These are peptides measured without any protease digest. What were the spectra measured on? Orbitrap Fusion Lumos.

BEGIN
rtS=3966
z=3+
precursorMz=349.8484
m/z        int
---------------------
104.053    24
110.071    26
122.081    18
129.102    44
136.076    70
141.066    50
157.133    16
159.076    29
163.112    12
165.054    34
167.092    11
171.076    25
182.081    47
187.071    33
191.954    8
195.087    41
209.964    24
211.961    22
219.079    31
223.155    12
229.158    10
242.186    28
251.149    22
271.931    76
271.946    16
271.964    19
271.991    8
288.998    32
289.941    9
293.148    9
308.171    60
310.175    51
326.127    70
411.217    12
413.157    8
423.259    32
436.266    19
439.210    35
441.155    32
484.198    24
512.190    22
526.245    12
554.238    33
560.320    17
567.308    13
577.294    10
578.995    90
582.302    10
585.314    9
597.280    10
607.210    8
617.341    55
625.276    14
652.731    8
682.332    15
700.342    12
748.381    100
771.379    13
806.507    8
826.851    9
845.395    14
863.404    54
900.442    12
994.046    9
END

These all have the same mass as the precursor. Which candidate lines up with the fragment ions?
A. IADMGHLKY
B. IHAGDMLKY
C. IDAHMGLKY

Best fit: A

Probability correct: 99%
Interpreted peaks: 104.053 [M immonium] | 110.071 [H immonium] | 136.076 [Y immonium] | 157.133 [a2+] | 182.081 [y1+] | 293.148 [y2-NH3+] | 308.171 [GHL internal] | 310.175 [y2+] | 326.127 [MGH internal] | 423.259 [y3+] | 436.266 [GHLK internal] | 439.210 [MGHL internal] | 441.155 [DMGH internal] | 560.320 [y4+] | 597.280 [a6+] | 617.341 [y5+] | 625.276 [b6+] | 748.381 [y6+] | 845.395 [y7-H2O+] | 863.404 [y7+]